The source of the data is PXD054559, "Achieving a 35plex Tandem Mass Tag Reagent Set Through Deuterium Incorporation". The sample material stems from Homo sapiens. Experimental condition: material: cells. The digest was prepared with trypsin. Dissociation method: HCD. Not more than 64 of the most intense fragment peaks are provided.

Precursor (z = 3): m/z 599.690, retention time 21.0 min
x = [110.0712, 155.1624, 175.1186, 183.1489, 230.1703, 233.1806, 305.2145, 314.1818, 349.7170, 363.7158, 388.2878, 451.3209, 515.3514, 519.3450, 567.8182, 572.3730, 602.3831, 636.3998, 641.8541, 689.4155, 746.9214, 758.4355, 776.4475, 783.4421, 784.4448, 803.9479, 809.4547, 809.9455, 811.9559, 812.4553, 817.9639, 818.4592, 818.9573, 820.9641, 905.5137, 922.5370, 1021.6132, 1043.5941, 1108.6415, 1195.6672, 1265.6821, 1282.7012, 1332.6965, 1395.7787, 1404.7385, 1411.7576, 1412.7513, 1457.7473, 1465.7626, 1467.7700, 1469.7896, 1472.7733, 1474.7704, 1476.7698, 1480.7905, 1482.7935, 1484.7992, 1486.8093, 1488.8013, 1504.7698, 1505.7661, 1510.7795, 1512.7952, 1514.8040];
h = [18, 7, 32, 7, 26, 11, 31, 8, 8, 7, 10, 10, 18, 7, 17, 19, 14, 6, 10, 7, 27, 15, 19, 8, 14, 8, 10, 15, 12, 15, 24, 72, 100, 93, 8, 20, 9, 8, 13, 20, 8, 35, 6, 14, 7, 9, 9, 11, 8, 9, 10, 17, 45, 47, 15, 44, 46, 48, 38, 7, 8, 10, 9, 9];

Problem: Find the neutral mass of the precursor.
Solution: M = (m/z − 1.00728) × 3 = 1796.048 Da.

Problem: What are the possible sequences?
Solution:
#1 [TMTpro]-PLSSSVSNNK[TMTpro]R, 0.99

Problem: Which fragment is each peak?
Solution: 175.12 -> y1 | 305.21 -> cleaved tag | 515.35 -> b2 | 602.38 -> b3 | 641.85 -> y9++ | 689.42 -> b4 | 758.44 -> b5-H2O | 776.45 -> b5 | 905.51 -> y5-NH3 | 922.54 -> y5 | 1021.61 -> y6 | 1108.64 -> y7 | 1195.67 -> y8 | 1265.68 -> y9-NH3 | 1282.70 -> y9 | 1395.78 -> y10

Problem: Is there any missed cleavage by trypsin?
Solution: Count: 1. Location: after K10.

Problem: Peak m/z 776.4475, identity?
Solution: The annotation at m/z 776.4475 is b5, which stands for the first 5 residues (PLSSS), charge 1+.

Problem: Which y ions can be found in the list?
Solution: y1, y5, y6, y7, y8, y9 and y10.